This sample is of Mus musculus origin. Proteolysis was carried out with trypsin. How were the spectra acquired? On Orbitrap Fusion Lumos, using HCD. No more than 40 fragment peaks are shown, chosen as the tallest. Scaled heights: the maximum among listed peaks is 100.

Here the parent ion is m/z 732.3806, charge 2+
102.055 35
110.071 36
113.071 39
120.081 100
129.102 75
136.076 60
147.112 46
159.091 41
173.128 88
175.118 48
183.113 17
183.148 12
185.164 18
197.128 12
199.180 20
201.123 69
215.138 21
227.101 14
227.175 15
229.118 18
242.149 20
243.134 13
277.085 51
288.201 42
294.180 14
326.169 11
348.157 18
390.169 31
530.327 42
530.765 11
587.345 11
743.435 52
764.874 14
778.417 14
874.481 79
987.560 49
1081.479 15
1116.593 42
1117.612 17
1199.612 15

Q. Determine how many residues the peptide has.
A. It contains 12 residues.

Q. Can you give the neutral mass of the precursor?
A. 1462.747 Da, i.e. (m/z − 1.00728) × 2.

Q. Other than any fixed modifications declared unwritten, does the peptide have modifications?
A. The answer is yes: oxidation on M3.

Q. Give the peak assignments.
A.
175.118	y1
288.201	y2
530.327	y4
743.435	y6
874.481	y7
987.560	y8
1116.593	y9
201.123	b2
348.157	b3
183.113	b2-H2O
173.128	a2
215.138	EL-CO internal
243.134	EL internal
277.085	M(ox)E internal
390.169	IM(ox)E internal
102.055	immonium E

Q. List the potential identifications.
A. SIM(ox)ELMNVLELR
Assignment confidence: confident, 99%

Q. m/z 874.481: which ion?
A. The ion y7 gives the peak at m/z 874.481; it corresponds to the last 7 residues (MNVLELR), charge 1+.

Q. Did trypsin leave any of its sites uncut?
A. None.

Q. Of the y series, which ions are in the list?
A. y1, y2, y4, y6, y7, y8 and y9.